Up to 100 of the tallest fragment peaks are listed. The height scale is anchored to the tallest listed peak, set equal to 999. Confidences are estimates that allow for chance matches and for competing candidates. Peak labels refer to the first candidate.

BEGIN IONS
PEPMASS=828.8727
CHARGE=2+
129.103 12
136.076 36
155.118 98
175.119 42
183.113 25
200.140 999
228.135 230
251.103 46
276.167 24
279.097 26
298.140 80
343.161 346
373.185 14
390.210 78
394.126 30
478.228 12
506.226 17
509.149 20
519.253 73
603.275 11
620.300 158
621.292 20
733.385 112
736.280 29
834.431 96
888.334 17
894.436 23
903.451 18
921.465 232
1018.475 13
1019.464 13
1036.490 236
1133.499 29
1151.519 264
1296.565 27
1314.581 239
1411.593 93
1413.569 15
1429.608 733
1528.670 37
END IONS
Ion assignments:
ion	m/z
y1	175.119
y2	276.167
y3	390.210
y4	519.253
y5	620.300
y6	733.385
y7	834.431
y8	921.465
y9	1036.490
y10	1151.519
y11	1314.581
y12	1429.608
y13	1528.670
b2	228.135
b3	343.161
b4	506.226
b6	736.280
y3-NH3	373.185
y5-NH3	603.275
y8-H2O	903.451
y9-H2O	1018.475
y9-NH3	1019.464
y10-H2O	1133.499
y11-H2O	1296.565
y12-H2O	1411.593
a2	200.140
a4	478.228
int. DY-CO	251.103
int. DY	279.097
int. DYD	394.126
int. DYDD	509.149
imm(Y)	136.076
Sequence: [Carbamidomethyl]-AVDYDDSTLTENTR
How sure: more likely than not, 75%

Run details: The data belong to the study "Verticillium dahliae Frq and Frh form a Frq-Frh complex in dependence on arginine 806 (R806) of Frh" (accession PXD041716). The sample was taken from Verticillium dahliae JR2. Digestion of the proteins employed trypsin. Instrument: Q Exactive HF. The software merged each recognised isotope cluster into one peak at charge 1.